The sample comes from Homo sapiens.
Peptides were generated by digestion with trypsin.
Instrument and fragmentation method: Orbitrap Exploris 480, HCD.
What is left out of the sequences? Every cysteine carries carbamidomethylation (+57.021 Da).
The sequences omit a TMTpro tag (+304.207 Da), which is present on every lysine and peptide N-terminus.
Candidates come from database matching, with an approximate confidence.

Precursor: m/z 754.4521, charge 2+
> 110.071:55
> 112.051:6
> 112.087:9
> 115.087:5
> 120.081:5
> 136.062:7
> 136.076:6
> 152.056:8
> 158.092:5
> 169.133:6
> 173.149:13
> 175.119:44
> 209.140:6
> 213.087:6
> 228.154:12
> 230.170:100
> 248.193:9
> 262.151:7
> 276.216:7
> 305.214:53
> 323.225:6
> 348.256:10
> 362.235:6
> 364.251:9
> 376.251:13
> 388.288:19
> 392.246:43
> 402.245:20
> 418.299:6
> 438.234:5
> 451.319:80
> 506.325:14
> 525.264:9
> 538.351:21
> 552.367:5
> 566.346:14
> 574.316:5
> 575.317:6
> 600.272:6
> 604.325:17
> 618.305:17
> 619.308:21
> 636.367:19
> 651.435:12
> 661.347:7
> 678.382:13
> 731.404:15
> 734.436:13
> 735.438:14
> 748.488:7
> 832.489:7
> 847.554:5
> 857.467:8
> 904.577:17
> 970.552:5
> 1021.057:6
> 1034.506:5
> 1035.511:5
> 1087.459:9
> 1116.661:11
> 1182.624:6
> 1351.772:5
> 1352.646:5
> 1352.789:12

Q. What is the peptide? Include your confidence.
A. SPDGPVLSK
Match confidence: secure
Not ruled out: none

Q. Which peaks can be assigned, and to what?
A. 451.319 = y1 +K, 538.351 = y2 +S, 651.435 = y3 +L, 847.554 = y5 +PV, 904.577 = y6 +G, 1116.661 = y8 +PD, 392.246 = b1 +S, 604.325 = b3 +PD, 661.347 = b4 +G, 857.467 = b6 +PV, 970.552 = b7 +L, 364.251 = a1, 305.214 = intact tag

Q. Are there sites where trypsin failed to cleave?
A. There are none.